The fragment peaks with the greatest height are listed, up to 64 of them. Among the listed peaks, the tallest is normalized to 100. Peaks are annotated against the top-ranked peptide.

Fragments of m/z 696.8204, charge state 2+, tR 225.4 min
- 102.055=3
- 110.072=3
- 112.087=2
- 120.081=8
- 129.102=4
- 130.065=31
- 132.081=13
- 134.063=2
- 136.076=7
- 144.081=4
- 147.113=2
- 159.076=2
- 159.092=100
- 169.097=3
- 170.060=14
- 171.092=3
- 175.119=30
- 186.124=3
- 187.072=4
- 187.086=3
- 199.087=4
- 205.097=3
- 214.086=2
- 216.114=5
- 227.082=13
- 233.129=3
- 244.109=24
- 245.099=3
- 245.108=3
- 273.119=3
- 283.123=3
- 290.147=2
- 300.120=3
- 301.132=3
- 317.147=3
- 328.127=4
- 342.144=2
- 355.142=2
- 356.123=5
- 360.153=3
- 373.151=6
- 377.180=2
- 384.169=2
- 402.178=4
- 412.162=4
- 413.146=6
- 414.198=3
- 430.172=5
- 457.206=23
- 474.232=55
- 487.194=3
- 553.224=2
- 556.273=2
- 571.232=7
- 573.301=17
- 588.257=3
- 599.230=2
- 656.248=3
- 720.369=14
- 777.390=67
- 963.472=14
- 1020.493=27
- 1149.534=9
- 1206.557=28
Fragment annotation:
175.119  y1
290.147  y2
377.180  y3
474.232  y4
573.301  y5
720.369  y6
777.390  y7
963.472  y8
1020.493  y9
1149.534  y10
1206.557  y11
244.109  b2
373.151  b3
430.172  b4
273.119  y2-NH3
360.153  y3-NH3
457.206  y4-NH3
556.273  y5-NH3
355.142  b3-H2O
412.162  b4-H2O
216.114  a2
402.178  a4
159.076  internal GE-CO
187.072  internal GE
205.097  internal GF
300.120  internal PSD
301.132  internal GWG
102.055  immonium E
112.087  immonium R-NH3
120.081  immonium F
159.092  immonium W
Top hit: WGEGWGFVPSDR
Confidence: very strong, 99%
PTMs: none
Elemental formula: C65H85N17O18
Precursor mass error: +0.3 ppm
Bond coverage: 11 of 11
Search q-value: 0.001
Precursor neutral mass: 1391.626 Da
Specificity: one end was not made by the enzyme
Order not fixed by the main ion series: none

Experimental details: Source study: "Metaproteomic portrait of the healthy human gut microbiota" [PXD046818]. Digestion enzyme: trypsin. Spectra were recorded on orbitrap using HCD fragmentation.